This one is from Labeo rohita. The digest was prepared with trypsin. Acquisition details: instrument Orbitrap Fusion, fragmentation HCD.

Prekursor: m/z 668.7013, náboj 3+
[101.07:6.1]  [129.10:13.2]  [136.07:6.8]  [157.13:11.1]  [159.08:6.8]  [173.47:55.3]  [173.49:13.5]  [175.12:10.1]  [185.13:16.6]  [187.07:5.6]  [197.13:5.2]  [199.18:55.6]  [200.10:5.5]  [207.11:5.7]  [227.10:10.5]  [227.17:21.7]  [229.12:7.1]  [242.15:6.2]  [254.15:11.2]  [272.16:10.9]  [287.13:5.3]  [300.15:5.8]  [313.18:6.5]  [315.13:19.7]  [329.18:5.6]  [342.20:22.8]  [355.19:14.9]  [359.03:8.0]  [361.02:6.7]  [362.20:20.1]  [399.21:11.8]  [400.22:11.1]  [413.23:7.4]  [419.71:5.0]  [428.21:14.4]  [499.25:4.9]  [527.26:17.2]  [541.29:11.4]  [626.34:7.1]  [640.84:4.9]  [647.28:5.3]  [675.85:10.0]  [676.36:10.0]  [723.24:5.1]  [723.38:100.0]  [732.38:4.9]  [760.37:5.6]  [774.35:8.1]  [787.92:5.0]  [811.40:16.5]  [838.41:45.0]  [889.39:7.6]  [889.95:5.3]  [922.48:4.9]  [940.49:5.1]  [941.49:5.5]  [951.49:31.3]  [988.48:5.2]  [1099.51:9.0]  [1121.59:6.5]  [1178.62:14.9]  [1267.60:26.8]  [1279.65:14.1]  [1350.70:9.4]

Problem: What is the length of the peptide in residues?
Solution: Length: 19 residues.

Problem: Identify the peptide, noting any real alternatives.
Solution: LLDAQLATGGIIDPVQSHR
Probability correct: 99%
Competing matches: n/a

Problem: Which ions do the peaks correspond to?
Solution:
ion	m/z
imm Q	101.07
int. TG	159.08
y1	175.12
int. DA	187.07
int. PV	197.13
a2	199.18
int. AQ	200.10
b2	227.17
int. LD	229.12
int. QL	242.15
int. ATGG	287.13
int. LDA	300.15
int. AQL	313.18
int. DAQ	315.13
int. TGGI	329.18
b3	342.20
y6 2+	362.20
y3	399.21
b4	413.23
y7 2+	419.71
int. LDAQ	428.21
y4	527.26
b5	541.29
y5	626.34
y13 2+	675.85
y13 2+ isotope	676.36
y6	723.38
y7	838.41
b10-H2O	922.48
b10	940.49
y8	951.49
y10	1121.59
y11	1178.62
y12	1279.65
y13	1350.70
Further peaks fit a co-eluting peptide: LASLPEKPAPIDWSYYR/3 at m/z 669.35, with b2 185.13, b3 272.16, y5 774.35, y8 1099.51, y10 1267.60